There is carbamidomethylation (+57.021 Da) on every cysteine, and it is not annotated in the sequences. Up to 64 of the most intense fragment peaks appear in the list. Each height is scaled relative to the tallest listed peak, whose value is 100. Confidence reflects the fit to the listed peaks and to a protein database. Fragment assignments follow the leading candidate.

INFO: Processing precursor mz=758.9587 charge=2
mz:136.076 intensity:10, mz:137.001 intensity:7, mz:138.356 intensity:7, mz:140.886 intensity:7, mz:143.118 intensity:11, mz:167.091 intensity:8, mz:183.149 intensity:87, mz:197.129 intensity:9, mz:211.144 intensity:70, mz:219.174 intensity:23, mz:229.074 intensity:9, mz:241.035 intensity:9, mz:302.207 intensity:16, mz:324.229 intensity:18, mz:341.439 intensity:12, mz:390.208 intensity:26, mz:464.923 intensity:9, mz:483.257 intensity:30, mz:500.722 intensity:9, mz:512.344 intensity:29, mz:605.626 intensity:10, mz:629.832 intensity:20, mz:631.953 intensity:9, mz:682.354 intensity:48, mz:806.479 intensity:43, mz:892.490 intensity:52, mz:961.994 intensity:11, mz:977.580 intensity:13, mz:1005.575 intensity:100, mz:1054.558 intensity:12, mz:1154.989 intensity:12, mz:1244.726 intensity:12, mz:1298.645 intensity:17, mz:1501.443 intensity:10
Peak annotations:
- y3, 302.207
- y5, 512.344
- b8, 682.354
- b9++, 390.208
- b10, 892.490
- b11, 1005.575
- a11, 977.580
- int. PIL, 324.229
- int. PKDAA, 483.257
First choice: GAAPKDAAPILPIIGL (highly likely)
Mods: none | Formula: C71H121N17O19 | Monoisotopic mass: 1515.9025 Da | Precursor error: +0.3 ppm | Intensity explained: 43% | Backbone bonds with an ion: 5 of 15 | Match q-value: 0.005 | Protein match: CDK5RAP3 protein homolog (cdkr-3, Q9U2Y2) | Protein positions: 215-230 | Taxon: Caenorhabditis elegans | Measured neutral mass: 1515.903 Da | Residues the ladder does not order: G1-A8, P12-I13, I14-L16

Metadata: Source organism: Caenorhabditis elegans. Proteolytic enzyme: chymotrypsin.